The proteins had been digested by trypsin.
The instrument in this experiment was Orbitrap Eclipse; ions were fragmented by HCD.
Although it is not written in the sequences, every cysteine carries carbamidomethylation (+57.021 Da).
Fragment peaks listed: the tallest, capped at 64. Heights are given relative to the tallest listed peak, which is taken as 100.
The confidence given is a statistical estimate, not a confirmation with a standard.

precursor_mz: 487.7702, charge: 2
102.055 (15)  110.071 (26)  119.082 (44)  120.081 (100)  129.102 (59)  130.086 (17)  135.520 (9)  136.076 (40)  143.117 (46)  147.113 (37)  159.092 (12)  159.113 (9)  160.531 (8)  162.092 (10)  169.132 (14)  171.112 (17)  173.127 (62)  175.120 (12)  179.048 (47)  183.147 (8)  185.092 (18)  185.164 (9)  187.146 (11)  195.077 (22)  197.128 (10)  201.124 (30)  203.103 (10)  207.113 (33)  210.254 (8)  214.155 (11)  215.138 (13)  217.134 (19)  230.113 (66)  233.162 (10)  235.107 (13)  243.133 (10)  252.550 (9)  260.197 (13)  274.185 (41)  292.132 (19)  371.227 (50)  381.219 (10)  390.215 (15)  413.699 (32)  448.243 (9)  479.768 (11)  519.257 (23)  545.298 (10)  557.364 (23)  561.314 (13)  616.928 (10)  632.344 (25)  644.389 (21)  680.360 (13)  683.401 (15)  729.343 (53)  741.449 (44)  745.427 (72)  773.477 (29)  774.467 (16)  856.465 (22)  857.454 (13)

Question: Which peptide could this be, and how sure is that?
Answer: TQILEGWK (confidence 0.99)

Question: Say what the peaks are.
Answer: y6 745.427, b2 230.113, y1-H2O 129.102, y1 147.113, y5 632.344, y4 519.257, y7-NH3 856.465, y1-NH3 130.086, imm E 102.055, y3 390.215, imm W 159.092

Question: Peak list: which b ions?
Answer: b2.